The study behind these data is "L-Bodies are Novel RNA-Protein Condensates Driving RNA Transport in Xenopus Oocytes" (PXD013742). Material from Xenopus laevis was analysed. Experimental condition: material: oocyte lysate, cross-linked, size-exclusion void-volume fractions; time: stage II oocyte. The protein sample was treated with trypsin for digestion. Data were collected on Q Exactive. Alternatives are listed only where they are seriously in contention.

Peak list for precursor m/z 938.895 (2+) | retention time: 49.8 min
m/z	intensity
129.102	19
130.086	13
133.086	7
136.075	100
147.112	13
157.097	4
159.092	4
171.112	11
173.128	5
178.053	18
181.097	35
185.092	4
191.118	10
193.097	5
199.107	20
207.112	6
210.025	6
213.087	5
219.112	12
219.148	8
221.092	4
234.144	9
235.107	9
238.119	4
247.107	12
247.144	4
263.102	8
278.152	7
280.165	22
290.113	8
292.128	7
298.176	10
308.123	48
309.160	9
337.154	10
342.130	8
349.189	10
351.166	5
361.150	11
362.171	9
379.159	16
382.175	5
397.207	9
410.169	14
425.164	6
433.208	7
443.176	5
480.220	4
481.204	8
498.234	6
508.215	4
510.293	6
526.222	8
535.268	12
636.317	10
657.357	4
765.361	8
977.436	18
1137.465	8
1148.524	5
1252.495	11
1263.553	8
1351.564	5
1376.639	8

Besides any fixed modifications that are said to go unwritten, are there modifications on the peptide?
Modified: yes (carbamidomethylation on C8).

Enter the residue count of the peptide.
It has 16 residues.

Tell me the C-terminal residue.
K, that is, lysine.

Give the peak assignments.
147.11 is y_1 +K | 278.15 is y_2 +M | 349.19 is y_3 +A | 535.27 is y_4 +W | 636.32 is y_5 +T | 765.36 is y_6 +E | 977.44 is y_8 +PD | 1137.47 is y_9 +C[Carbamidomethyl] | 1252.50 is y_10 +D | 1351.56 is y_11 +V | 308.12 is b_3 +SGY | 379.16 is b_4 +A | 526.22 is b_5 +F | 129.10 is y_1-18 | 130.09 is y_1-17 | 480.22 is y_8-18^2+ | 290.11 is b_3-18 | 361.15 is b_4-18 | 508.22 is b_5-18 | 351.17 is a_4 | 498.23 is a_5 | 185.09 is internal PD-28 | 191.12 is internal AF-28 | 193.10 is internal GY-28 | 207.11 is internal YA-28 | 213.09 is internal PD | 219.11 is internal AF | 219.15 is internal FV-28 | 221.09 is internal GY | 235.11 is internal YA | 247.14 is internal FV | 292.13 is internal GYA | 342.13 is internal PDE | 362.17 is internal FVD | 382.18 is internal YAF | 433.21 is internal AFVD | 443.18 is internal PDET | 136.08 is Y immonium | 159.09 is W immonium

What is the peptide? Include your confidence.
SGYAFVDC[Carbamidomethyl]PDETWAMK
Conf.: 0.99